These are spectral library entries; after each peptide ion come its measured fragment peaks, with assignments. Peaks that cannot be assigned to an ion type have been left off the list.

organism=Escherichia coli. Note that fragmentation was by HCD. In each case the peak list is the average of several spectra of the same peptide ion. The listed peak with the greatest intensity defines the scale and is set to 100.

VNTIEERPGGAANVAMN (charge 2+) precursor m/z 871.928
133.061	100	y1
175.090	30	int. AM-28
197.092	15	b2-17
203.085	32	int. AM
214.119	75	b2
247.075	21	y2-17
264.102	65	y2
297.155	52	b3-18
315.166	58	b3
410.239	17	b4-18
598.307	16	b12^2
646.322	30	b13-18^2
646.820	44	b13-17^2
655.333	36	b13^2
655.824	26	b13^2 isotope
696.356	18	b14-17^2
704.868	28	b14^2
842.438	52	b7
1124.574	13	b11
1167.608	14	a12
1186.568	14	y12
1195.617	37	b12
1309.654	41	b13
1315.609	29	y13
1380.725	41	a14
1408.720	25	b14
1451.755	19	a15
1479.753	41	b15
Est. probability: 99%

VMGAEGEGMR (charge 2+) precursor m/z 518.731
175.119	14	y1
203.121	46	a2
231.117	10	b2
288.137	7	b3
363.181	8	y3
549.245	20	y5
678.288	17	y6
749.325	8	y7
806.346	100	y8
937.386	18	y9
Est. probability: 99%